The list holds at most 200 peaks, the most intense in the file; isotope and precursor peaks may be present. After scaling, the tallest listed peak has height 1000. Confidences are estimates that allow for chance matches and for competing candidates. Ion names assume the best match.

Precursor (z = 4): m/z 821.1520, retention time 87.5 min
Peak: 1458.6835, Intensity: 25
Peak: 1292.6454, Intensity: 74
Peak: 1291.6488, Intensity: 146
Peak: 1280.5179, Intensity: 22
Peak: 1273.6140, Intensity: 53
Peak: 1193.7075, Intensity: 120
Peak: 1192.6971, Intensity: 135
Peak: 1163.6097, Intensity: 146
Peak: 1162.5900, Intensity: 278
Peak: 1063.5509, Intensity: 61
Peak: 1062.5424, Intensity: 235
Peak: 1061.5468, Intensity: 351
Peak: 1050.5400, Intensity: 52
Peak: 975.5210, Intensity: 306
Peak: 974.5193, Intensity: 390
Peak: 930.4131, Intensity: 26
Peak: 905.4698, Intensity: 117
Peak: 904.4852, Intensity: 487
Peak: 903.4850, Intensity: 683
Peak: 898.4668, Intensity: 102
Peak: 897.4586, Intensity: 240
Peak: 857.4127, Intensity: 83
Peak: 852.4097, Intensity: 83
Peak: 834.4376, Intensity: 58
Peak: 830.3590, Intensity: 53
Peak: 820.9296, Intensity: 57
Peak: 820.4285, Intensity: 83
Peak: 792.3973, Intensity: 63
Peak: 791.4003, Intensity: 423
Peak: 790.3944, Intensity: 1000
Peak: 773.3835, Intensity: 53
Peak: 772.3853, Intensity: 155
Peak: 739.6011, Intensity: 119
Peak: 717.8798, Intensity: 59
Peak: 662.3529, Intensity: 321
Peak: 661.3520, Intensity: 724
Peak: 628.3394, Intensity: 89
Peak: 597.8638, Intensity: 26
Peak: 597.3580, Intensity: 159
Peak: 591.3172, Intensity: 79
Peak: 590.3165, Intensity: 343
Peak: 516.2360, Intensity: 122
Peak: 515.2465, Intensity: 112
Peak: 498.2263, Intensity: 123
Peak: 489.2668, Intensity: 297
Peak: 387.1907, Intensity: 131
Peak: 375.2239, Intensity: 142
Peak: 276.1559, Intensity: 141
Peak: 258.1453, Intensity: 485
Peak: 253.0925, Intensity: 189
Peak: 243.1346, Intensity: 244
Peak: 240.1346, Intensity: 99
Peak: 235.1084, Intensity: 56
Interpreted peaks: 276.1559 (y2+); 375.2239 (y3+); 489.2668 (y4+); 590.3165 (y5+); 661.3520 (y6+); 790.3944 (y7+); 903.4850 (y8+); 974.5193 (y9+); 1061.5468 (y10+); 1162.5900 (y11+); 1291.6488 (y12+); 258.1453 (b3+); 387.1907 (b4+); 516.2360 (b5+); 772.3853 (y7-H2O+); 1273.6140 (y12-H2O+); 240.1346 (b3-H2O+); 498.2263 (b5-H2O+); 235.1084 (SF internal); 243.1346 (LE internal); 591.3172 (y5+ M+1); 662.3529 (y6+ M+1); 773.3835 (y7-H2O+ M+1); 791.4003 (y7+ M+1); 792.3973 (y7+ M+2); 904.4852 (y8+ M+1); 975.5210 (y9+ M+1); 1062.5424 (y10+ M+1); 1063.5509 (y10+ M+2); 1292.6454 (y12+ M+1)
Sequence: SVAEEDGQSLAEKEGLSFLETSALEATNVEK
Estimated probability: 90%
Alternatives: none in contention
Theoretical neutral mass: 3280.5834 Da
Error: -1.4 ppm
Cleavages seen: 14 of 30
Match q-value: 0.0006
From protein: Ras-related protein RABA2c (RABA2C, Q96283)
Residues: 134-164
Order not fixed by the main ion series: S1-A3, D6-L19, E30-K31

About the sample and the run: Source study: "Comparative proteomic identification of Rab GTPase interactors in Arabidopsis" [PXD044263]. The origin of the sample is Arabidopsis thaliana. Sample details: strain: Col-0; material: roots; treatment: naphthyl acetic acid; dose: 5 µM; time: 3 days after treatment (17 days growth); medium: 0.3x Murashige and Skoog, 1% sucrose, liquid; extract: anti-GFP co-immunoprecipitation of crosslinked microsomes. Protein digestion was performed with trypsin. The mass spectrometer was Q Exactive.